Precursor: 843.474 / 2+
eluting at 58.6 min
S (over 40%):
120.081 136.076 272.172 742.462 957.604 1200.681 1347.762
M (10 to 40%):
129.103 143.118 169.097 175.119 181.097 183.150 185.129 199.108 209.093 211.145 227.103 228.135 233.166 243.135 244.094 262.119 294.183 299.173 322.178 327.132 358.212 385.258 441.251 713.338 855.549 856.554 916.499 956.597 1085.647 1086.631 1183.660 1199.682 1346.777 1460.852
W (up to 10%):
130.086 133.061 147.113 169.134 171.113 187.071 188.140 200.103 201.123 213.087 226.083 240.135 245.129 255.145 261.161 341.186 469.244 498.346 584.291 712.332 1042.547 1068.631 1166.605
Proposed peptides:
1. EPLFNETLPFLLPR [99%]
Formula: C81H124N18O21 | Theoretical neutral mass: 1684.9188 Da | Cleavages seen: 10 of 13 | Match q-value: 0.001 | Precursor neutral mass: 1684.933 Da | Order not shown by the fragments: E1-P2, L3-F4, P9-F10
Marked peaks: 175.119 (y1), 272.172 (y2), 385.258 (y3), 498.346 (y4), 742.462 (y6), 855.549 (y7), 956.597 (y8), 1085.647 (y9), 1199.682 (y10), 227.103 (b2), 255.145 (y2-NH3), 209.093 (b2-H2O), 322.178 (b3-H2O), 469.244 (b4-H2O), 712.332 (b6-H2O), 199.108 (a2), 358.212 (int PLF), 120.081 (F immonium)

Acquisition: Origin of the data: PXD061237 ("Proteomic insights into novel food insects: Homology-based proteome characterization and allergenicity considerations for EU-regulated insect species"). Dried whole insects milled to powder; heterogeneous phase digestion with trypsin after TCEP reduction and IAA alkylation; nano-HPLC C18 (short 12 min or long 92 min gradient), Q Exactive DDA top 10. Experimental condition: material: dried whole insect powder. The enzyme used for digestion was trypsin. Measured on Q Exactive HF.